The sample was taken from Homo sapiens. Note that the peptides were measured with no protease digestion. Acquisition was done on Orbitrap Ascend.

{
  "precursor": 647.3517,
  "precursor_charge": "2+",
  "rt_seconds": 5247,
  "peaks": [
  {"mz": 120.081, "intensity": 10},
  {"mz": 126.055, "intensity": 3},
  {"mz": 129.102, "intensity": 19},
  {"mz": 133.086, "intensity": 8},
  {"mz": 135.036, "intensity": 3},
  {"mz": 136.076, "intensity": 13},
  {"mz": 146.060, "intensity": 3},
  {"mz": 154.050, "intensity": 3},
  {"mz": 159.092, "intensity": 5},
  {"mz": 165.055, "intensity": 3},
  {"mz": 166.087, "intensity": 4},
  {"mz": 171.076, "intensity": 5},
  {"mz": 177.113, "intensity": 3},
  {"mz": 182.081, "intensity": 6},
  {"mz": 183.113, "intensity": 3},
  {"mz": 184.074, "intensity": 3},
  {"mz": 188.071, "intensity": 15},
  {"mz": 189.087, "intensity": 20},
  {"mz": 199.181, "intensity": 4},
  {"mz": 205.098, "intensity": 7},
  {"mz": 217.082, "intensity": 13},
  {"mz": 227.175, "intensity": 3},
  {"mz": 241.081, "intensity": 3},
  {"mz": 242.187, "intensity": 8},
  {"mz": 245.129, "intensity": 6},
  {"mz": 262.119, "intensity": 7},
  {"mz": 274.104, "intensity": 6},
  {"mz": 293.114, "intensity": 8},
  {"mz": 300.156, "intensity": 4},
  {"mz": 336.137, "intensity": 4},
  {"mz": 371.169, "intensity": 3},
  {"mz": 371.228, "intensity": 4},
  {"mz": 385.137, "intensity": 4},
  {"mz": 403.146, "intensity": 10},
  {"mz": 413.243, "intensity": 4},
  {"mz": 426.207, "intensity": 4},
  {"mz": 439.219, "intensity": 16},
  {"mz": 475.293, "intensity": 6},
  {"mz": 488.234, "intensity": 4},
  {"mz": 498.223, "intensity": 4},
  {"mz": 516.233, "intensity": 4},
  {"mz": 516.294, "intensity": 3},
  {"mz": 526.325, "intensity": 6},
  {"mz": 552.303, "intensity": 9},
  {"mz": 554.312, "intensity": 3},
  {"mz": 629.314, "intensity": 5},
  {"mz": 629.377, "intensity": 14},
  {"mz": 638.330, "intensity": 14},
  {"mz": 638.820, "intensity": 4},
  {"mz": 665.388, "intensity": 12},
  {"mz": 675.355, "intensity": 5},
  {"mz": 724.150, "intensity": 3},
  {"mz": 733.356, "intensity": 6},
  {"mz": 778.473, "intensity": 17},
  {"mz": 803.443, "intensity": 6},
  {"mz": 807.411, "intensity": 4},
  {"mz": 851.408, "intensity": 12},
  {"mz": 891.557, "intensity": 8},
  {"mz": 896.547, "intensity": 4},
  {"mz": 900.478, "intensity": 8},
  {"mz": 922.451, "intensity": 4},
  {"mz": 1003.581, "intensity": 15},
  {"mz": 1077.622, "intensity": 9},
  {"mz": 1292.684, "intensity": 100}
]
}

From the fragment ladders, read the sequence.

The precursor's neutral mass is 1292.689 Da, given m/z 647.3517 and charge 2+.

From the C-terminus, the y series, with water plus one proton (19.018) as its origin:
y1 182.081: +163.063 = Y
y3 439.219: +257.138 = a gap, perhaps E + K, or R + T
y4 552.303: +113.084 = L/I
y5 665.388: +113.085 = L/I
y6 778.473: +113.085 = L/I
y7 891.557: +113.084 = L/I
y? 1077.622: +186.065 = a gap, perhaps W, or A + D, or E + G
Delta mass, final y ion to intact peptide (MH+): 216.07 = a gap, perhaps C + L/I, or D + T, or E + S

b-ion series, N-terminus onward, starting at 1.007 (a proton):
b2 217.082: +216.075 = a gap, perhaps C + L/I, or D + T, or E + S
b3 274.104: +57.022 = G
b4 403.146: +129.042 = E
b5 516.233: +113.087 = L/I
b6 629.314: +113.081 = L/I

So far the sequence reads [gap 216.075]GELLLL[gap 257.138]Y, with masses in place of the unread parts. L is written for L/I.

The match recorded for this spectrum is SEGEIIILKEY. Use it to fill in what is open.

216.075 Da is SE, whose residues add up to 216.075.
257.138 Da is KE, whose residues add up to 257.138.
Whole peptide: calculated 1292.686 Da, measured 1292.689.

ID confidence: very strong
Assigned peaks: 136.076 is Y immonium; 182.081 is y_1; 189.087 is a_2; 217.082 is b_2; 274.104 is b_3; 293.114 is y_2-H2O; 300.156 is GEI internal; 371.228 is LKE internal; 385.137 is b_4-H2O; 403.146 is b_4; 413.243 is GEII internal; 439.219 is y_3; 488.234 is a_5; 498.223 is b_5-H2O; 516.233 is b_5; 552.303 is y_4; 629.314 is b_6; 665.388 is y_5; 778.473 is y_6; 891.557 is y_7; 1003.581 is y_8-NH3; 1077.622 is y_9